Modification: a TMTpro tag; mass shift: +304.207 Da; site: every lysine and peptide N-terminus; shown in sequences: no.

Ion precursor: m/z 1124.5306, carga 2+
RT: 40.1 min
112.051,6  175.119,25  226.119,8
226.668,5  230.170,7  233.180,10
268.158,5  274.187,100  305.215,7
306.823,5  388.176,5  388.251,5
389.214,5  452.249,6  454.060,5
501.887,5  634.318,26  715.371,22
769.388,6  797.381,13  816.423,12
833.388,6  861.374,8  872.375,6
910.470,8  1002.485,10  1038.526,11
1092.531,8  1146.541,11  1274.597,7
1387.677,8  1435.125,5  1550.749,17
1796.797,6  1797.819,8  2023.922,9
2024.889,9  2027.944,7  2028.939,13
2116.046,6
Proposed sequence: M(ox)MDYLQGSGETPQTDVR
Est. probability: 98%
Chemical formula: C87[13C]7H151N23[15N]2O34S2
Calculated mass: 2247.0472 Da
Mass error: -0.3 ppm
Explained intensity: 72%
Source protein: Neutral alpha-glucosidase AB (GANAB, Q14697)
Residues: 338-354
What each peak is: 175.119 is y1, 226.119 is internal-PQ, 274.187 is y2, 305.215 is intact tag, 389.214 is y3, 452.249 is b1, 634.318 is b3-CH4SO, 715.371 is y6, 797.381 is b4-CH4SO, 816.423 is y7, 833.388 is y15^2+, 861.374 is b4, 910.470 is b5-CH4SO, 1002.485 is y9, 1038.526 is b6-CH4SO, 1092.531 is prec-CH4SO^2+, 1146.541 is y11, 1274.597 is y12, 1387.677 is y13, 1550.749 is y14, 1796.797 is y16

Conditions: Sample from Homo sapiens. The sample: strain: LNCaP; material: nuclear lysate. Enzymatic digestion was performed using trypsin. Acquisition details: instrument Orbitrap Exploris 480, fragmentation HCD.